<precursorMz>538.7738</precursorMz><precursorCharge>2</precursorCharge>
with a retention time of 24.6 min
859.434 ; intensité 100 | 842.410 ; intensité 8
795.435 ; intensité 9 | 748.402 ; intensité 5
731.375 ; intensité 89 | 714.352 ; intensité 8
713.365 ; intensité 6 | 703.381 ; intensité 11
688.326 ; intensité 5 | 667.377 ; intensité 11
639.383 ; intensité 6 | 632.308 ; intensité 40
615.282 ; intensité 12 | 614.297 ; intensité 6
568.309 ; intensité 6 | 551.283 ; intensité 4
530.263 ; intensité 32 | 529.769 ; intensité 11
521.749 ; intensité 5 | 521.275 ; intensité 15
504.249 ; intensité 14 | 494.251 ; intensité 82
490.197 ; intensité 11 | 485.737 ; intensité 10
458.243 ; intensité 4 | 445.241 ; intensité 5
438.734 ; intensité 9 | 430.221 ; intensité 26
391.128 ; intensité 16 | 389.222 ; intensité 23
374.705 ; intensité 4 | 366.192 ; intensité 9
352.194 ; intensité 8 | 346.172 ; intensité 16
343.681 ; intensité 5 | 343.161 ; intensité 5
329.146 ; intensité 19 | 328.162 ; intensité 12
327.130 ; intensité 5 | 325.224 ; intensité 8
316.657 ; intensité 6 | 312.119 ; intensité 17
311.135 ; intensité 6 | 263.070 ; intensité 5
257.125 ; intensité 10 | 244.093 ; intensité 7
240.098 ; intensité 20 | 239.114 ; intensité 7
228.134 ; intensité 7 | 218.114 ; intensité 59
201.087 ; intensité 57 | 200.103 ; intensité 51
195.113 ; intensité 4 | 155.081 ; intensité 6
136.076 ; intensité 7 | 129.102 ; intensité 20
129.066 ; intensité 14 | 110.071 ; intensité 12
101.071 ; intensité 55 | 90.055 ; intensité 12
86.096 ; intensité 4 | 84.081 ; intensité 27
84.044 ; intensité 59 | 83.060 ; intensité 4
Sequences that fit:
1. KIM[+15.9949]DQVQQA (99%)
Molecular formula: C44H77N13O16S
Mass error: -0.1 ppm
Organism: Homo sapiens
Neutral mass: 1075.533 Da
Explained peaks: b7+ (859.43); b6+ (731.38); b8++ (494.25); immonium Q-NH3 (84.04); y2+ (218.11); y2-NH3+ (201.09); immonium Q (101.07); y2-H2O+ (200.10); b5+ (632.31); p-NH3++ (530.26); immonium K-NH3 (84.08); b7++ (430.22); b3+ (389.22); y3-NH3+ (329.15); internal-M[+15.9949]DQ (391.13); y3+ (346.17); b4+ (504.25); y1+ (90.06); y3-H2O+ (328.16); b5-NH3+ (615.28); internal-M[+15.9949]DQV (490.20); b6-CH4SO+ (667.38); a6+ (703.38); p-H2O++ (529.77); internal-QQ (257.13); b8-NH3++ (485.74); b7-CH4SO+ (795.44); b6++ (366.19); b6-NH3+ (714.35); b3-CH4SO+ (325.22); b7-NH3+ (842.41); internal-DQ (244.09); internal-QV (228.13); b5-CH4SO+ (568.31); b5-H2O+ (614.30); b6-H2O+ (713.37); b5++ (316.66); internal-M[+15.9949]D (263.07); y4+ (445.24); y6+ (688.33); internal-DQV (343.16); immonium L/I (86.10)

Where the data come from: The sample was sourced from Homo sapiens. Conditions of this sample: run type: fraction series; strain: SK-N-MC expressing HLA-A*02:01; material: cells; health: Ewing sarcoma; treatment: interferon gamma; dose: 100 IU/mL; time: 24 h; extract: HLA class I peptides (bb7.2 immunoprecipitation); fraction: 10. The peptides were measured without protease digestion. The instrument in this experiment was Orbitrap Fusion; ions were fragmented by HCD.